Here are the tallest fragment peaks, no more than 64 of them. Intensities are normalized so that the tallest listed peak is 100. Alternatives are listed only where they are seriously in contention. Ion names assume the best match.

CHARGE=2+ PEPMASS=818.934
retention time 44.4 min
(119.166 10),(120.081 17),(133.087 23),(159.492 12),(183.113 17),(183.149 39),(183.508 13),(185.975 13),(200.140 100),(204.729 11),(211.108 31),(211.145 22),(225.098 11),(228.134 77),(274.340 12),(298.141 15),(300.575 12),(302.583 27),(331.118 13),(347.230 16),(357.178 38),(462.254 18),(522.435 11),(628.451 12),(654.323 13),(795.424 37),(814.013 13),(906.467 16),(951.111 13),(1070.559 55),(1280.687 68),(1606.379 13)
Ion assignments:
imm. F 120.081
internal-PI-CO 183.149
a2 200.140
b2-NH3 211.108
internal-PI 211.145
b2 228.134
y3 347.230
b3 357.178
y4 462.254
y7 795.424
y8-NH3 906.467
y9 1070.559
y11 1280.687
ID: NLEPIFQGYIDSLK
Reliability: fairly high
Close rivals: n/a
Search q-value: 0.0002
From protein: Keratin, type II cytoskeletal 2 epidermal (KRT2, P35908)
Residues: 224-237
Precursor neutral mass: 1635.853 Da
Termini: one end was not made by the enzyme

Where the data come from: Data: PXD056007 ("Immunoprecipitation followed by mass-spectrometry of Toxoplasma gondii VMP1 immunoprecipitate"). The specimen is from Toxoplasma gondii RH. The sample: strain: RH TIR1; material: tachyzoites grown in human foreskin fibroblasts; genotype: parental (RHTIR1); treatment: no auxin (IAA); time: 48 h post-infection; extract: anti-HA immunoprecipitate. Protein cleavage by trypsin. Tandem mass spectra were obtained on Q Exactive HF by means of HCD fragmentation.